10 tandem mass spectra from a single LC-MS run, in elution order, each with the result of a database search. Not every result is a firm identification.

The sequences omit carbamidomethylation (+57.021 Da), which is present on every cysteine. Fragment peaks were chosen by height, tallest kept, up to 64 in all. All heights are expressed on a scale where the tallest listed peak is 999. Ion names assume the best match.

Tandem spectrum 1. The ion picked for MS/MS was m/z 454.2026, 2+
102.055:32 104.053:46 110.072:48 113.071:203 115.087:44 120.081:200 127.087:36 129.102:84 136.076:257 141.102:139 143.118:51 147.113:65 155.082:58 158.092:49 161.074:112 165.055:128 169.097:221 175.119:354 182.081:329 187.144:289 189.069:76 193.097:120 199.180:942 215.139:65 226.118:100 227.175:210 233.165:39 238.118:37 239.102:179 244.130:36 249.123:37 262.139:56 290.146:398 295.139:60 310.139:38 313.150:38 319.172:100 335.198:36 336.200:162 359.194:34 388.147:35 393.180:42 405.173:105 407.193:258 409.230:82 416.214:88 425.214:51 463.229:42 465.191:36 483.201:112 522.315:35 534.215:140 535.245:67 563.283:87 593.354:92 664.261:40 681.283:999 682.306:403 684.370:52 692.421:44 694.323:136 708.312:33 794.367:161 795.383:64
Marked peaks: imm M at 104.053; imm Y at 136.076; a2 at 161.074; y1 at 182.081; b2 at 189.069; y2 at 239.102; y3 at 310.139; y4 at 407.193; b6-H2O at 483.201; b9-H2O at 708.312
Best hit: GMGPGTPAGY
Conf.: fairly high, 85%
Lower-ranked matches: another sequence or form - very low, 15%
Chemical formula: C39H58N10O13S
Cleavage: one end was not made by the enzyme

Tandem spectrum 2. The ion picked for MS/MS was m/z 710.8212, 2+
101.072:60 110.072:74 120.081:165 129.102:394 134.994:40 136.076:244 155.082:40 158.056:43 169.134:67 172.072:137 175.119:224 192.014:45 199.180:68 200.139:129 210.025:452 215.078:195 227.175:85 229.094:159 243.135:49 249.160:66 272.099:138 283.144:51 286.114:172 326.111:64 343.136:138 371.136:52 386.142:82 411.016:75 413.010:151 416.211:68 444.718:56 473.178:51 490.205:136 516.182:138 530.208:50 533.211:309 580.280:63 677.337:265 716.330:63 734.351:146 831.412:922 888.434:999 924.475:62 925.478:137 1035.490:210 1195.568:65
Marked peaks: imm F at 120.081; int. GP at 155.082; b2 at 158.056; int. GN at 172.072; y1 at 175.119; b3 at 215.078; int. GGN at 229.094; b4 at 272.099; int. GGGN at 286.114; b5 at 386.142; y8++ at 416.211; y9++ at 444.718; b6-NH3 at 516.182; b6 at 533.211; y5 at 580.280; y6 at 677.337; y7 at 734.351; y8 at 831.412; y9 at 888.434; y10 at 1035.490
Best hit: [Carbamyl]-GGGGNFGPGPGSNFR
Conf.: fairly high, 85%
Lower-ranked matches: another sequence or form - very low, 15%
Chemical formula: C60H85N21O20

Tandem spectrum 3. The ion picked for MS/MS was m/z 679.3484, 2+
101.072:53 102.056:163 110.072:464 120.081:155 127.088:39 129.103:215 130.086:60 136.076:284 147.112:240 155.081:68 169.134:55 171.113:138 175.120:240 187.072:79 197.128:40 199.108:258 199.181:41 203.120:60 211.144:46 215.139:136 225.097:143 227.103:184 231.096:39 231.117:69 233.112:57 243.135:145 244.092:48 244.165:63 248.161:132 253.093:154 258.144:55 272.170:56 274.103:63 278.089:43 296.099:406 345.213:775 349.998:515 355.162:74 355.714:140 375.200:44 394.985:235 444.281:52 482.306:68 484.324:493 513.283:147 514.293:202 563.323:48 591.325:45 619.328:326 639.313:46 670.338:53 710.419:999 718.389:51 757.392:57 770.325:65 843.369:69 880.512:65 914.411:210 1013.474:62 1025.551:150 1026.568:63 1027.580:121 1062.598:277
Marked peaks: imm H at 110.072; imm F at 120.081; y1-H2O at 129.103; y1-NH3 at 130.086; y1 at 147.112; y2 at 248.161; b2-H2O at 278.089; b2 at 296.099; y3 at 345.213; int. GFVA at 375.200; y4 at 444.281; y11-H2O++ at 591.325; p-H2O++ at 670.338; b7 at 843.369; b8 at 914.411; b9 at 1013.474; y10 at 1062.598
Best hit: [Carbamyl]-DHPFGFVAVPTK
Conf.: low, 60%
Lower-ranked matches: another sequence or form - low, 40%

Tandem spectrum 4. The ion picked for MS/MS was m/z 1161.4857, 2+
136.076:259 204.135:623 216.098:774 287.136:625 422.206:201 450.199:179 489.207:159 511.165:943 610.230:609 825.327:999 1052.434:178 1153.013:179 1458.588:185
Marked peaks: imm Y at 136.076; y2 at 204.135; b3 at 216.098; b5 at 489.207; y8 at 825.327
Best hit: AGSICEKYGLEECTCASSDGK
Conf.: low, 60%
Lower-ranked matches: another sequence or form - low, 40%

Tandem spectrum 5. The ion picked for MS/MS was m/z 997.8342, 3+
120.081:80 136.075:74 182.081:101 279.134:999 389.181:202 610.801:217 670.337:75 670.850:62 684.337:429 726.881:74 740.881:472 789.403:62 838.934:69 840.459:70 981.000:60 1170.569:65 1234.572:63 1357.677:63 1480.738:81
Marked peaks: imm F at 120.081; imm Y at 136.075; y1 at 182.081; y2 at 279.134; y3-H2O at 389.181; b11++ at 610.801; b12++ at 684.337; b13++ at 740.881; b14++ at 789.403; b15++ at 838.934; b7 at 840.459; b18-NH3++ at 981.000; b13 at 1480.738
Best hit: RVVQELDHGGEFIPVTSLQSSTGFQPY
Conf.: fairly high, 90%
Chemical formula: C134H203N35O43
Cleavage: one end was not made by the enzyme

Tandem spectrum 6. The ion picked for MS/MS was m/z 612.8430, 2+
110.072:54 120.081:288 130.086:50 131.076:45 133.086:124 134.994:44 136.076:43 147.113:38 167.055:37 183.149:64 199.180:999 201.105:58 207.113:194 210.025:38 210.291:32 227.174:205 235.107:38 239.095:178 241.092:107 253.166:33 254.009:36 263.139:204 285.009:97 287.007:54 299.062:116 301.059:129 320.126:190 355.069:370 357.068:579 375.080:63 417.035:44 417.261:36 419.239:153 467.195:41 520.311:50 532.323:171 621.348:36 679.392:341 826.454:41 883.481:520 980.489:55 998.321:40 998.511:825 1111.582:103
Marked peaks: imm F at 120.081; a2 at 199.180; b2 at 227.174; y2 at 263.139; int. DGF at 320.126; int. FIR at 417.261; y3 at 419.239; int. DGFF at 467.195; y4 at 532.323; y5 at 679.392; y6 at 826.454; y7 at 883.481; y8-H2O at 980.489; y8 at 998.511; y9 at 1111.582
Best hit: LLDGFFIRPF
Conf.: high, 99%
Chemical formula: C62H89N13O13
Cleavage: one end was not made by the enzyme

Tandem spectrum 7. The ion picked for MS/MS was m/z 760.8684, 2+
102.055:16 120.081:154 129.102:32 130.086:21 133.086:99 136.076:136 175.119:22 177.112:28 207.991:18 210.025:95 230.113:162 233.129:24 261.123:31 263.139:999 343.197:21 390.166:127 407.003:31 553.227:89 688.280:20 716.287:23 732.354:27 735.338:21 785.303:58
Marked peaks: imm E at 102.055; imm F at 120.081; imm Y at 136.076; b2 at 230.113; int. PY-CO at 233.129; int. PY at 261.123; y2 at 263.139; b3 at 343.197; int. PYE at 390.166; int. PYEY at 553.227; b6 at 732.354
Best hit: TQLPYEYYSLPF
Conf.: medium, 75%
Lower-ranked matches: another sequence or form - very low, 25%

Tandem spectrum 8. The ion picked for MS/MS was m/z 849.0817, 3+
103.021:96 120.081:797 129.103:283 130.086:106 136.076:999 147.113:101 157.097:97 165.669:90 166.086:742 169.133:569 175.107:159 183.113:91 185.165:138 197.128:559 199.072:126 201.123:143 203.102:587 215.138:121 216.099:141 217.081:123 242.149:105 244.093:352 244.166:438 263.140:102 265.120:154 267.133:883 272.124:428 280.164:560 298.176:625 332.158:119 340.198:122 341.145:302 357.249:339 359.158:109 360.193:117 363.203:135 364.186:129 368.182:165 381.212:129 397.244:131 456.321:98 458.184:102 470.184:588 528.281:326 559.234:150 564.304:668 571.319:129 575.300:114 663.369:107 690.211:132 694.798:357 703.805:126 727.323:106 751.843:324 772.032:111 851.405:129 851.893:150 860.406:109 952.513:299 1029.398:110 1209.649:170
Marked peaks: imm F at 120.081; imm Y at 136.076; y1 at 166.086; a2 at 216.099; b2 at 244.093; y2 at 267.133; int. PVT-H2O at 280.164; int. PVT at 298.176; int. PNK at 340.198; int. YVP at 360.193; int. VTY at 364.186; y3 at 368.182; int. VPVT at 397.244; y5 at 564.304; y6 at 663.369; b12-H2O++ at 694.798; b12++ at 703.805; b15-H2O++ at 851.405; b15-NH3++ at 851.893; b15++ at 860.406
Best hit: NEDEDSPNKLYTLVTYVPVTTF
Conf.: fairly high, 90%
Chemical formula: C115H173N25O40
Cleavage: one end was not made by the enzyme

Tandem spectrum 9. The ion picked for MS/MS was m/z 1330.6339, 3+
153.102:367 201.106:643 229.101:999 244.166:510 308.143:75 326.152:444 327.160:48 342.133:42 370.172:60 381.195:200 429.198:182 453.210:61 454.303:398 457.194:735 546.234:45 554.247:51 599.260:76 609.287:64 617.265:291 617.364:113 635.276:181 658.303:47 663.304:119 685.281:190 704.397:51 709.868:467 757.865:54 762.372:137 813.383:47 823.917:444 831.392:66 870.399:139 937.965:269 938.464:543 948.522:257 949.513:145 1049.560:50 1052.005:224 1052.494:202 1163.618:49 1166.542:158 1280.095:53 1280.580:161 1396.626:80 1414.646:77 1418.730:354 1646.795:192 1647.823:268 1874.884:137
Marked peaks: int. PM-CO at 201.106; int. PM at 229.101; y2 at 244.166; int. PMP at 326.152; int. PSAN at 370.172; y4 at 454.303; int. PMPM at 457.194; b7-H2O at 546.234; int. PMPMP at 554.247; b8-H2O at 617.265; y5 at 617.364; b8 at 635.276; int. PMPMPM at 685.281; y6 at 704.397; y13++ at 709.868; b10-H2O at 813.383; y15++ at 823.917; b10 at 831.392; b11-H2O at 870.399; y17++ at 937.965; y17++ M+1 at 938.464; y8 at 948.522; y9 at 1049.560; y19++ at 1052.005; y10 at 1163.618; b17-H2O at 1396.626; b17 at 1414.646; y13 at 1418.730; y15 at 1646.795; y17 at 1874.884
Best hit: GGSGGFTAPVGGPDGTVPM[Oxidation]PMPMPMPMPSANTPFSYPLPK selected as M+1
Conf.: low, 45%
Lower-ranked matches: GGSGGFTAPVGGPDGTVPMPM[Oxidation]PMPMPMPSANTPFSYPLPK selected as M+1 - low, 40%; another sequence or form - very low, 15%

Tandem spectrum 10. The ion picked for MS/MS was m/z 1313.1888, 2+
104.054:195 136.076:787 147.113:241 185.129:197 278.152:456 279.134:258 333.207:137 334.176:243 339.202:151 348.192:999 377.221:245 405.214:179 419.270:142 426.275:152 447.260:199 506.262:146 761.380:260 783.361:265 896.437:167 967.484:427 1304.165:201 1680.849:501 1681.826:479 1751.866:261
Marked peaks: imm M at 104.054; imm Y at 136.076; y1 at 147.113; b2 at 185.129; y2 at 278.152; int. AYV at 334.176; b3 at 348.192; y3 at 377.221; int. AYVA at 405.214; b4 at 447.260; y4 at 506.262; b8 at 783.361; b9 at 896.437; b10 at 967.484; p-H2O++ at 1304.165
Best hit: LAYVAAGDLAPINAFIGGLAAQEVMK and a sodium ion in place of a proton (+21.982 Da), position not fixed by the fragments
Conf.: low, 40%
Lower-ranked matches: another sequence or form - low, 60%

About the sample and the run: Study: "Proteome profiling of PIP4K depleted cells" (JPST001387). Sample origin: Homo sapiens. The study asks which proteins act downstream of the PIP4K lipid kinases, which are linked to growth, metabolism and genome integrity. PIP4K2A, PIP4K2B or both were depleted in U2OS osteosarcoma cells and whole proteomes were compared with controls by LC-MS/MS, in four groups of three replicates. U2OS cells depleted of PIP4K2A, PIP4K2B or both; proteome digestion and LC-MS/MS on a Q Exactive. Sample conditions: strain: U2OS; material: cells. Enzymatic digestion was performed using trypsin. Acquisition was done on Q Exactive.